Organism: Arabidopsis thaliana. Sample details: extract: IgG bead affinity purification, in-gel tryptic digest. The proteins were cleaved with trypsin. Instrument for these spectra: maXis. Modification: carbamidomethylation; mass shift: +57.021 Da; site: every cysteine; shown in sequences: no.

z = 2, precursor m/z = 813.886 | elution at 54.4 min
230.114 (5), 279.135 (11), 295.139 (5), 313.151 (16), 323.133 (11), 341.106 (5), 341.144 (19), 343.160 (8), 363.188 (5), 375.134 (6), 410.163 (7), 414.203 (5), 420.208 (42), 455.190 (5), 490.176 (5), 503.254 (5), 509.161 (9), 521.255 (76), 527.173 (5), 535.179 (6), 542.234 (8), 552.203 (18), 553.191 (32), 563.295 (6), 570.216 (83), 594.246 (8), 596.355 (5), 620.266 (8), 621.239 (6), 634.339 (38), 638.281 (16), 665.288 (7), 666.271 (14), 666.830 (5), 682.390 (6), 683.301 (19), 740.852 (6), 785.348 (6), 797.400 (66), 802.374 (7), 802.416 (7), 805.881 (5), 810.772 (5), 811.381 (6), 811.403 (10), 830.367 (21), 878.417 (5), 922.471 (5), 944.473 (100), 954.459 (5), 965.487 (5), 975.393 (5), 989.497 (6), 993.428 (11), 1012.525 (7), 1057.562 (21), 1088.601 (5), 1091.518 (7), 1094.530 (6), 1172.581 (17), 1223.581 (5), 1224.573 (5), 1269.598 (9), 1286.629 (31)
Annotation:
ion	m/z
y3	363.188
y4	420.208
y5	521.255
y6	634.339
y7	797.400
y8	944.473
y9	1057.562
y10	1172.581
y11	1286.629
b3	341.144
b4	455.190
b5	570.216
b6	683.301
b7	830.367
b8	993.428
y5-H2O	503.254
y11-NH3	1269.598
b3-H2O	323.133
b5-H2O	552.203
b5-NH3	553.191
b6-H2O	665.288
b6-NH3	666.271
a3	313.151
a7	802.374
internal-NDI	343.160
Proposed peptide: [Delta:H(2)C(2)]-EGQNDIFYITGESK
Posterior probability: 0.80
Lower-ranked matches: n/a
Observed mass: 1625.757 Da